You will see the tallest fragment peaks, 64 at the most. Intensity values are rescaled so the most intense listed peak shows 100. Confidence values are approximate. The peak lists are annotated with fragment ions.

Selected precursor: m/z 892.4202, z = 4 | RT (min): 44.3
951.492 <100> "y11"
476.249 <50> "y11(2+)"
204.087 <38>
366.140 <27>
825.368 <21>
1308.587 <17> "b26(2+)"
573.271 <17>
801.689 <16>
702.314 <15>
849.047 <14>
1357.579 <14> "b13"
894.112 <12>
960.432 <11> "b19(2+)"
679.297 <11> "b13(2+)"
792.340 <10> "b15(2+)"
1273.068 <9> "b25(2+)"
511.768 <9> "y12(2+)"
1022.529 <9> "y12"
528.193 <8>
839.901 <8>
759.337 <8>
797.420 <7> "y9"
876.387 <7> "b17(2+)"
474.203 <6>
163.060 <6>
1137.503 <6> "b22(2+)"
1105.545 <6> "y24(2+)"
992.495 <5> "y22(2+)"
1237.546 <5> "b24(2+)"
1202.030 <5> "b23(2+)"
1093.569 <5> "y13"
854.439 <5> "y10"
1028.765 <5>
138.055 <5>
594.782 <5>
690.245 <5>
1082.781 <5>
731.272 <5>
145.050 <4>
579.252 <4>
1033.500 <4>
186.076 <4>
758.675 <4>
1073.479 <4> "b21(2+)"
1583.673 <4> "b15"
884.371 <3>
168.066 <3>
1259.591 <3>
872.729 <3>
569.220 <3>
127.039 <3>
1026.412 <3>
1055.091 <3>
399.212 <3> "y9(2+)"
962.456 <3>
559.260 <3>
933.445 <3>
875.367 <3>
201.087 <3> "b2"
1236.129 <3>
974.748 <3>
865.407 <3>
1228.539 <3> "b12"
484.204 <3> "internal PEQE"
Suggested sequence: AEPEKSEGAAEEQ[Deamidated]PEPAPAPEQEAAAPGPAAGGEAPK - 0.90
Mods: deamidation on Q13
Calculated monoisotopic mass: 3565.6332 Da
Precursor error: +5.2 ppm
Share of listed intensity explained: 51%
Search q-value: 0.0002
Source protein: Brain acid soluble protein 1 (Basp1, Q91XV3)
Protein positions: 87-123
Order taken from the database: A1-E2, P3-E12, P14-E15, P16-A17, P18-A19, P20-E21, P29-K37

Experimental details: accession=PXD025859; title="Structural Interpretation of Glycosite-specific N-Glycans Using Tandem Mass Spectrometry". Conditions of this sample: organism: Mus musculus; material: brain; treatment: sialidase. The digest was prepared with trypsin. Spectra were recorded on Orbitrap Fusion Lumos using HCD fragmentation.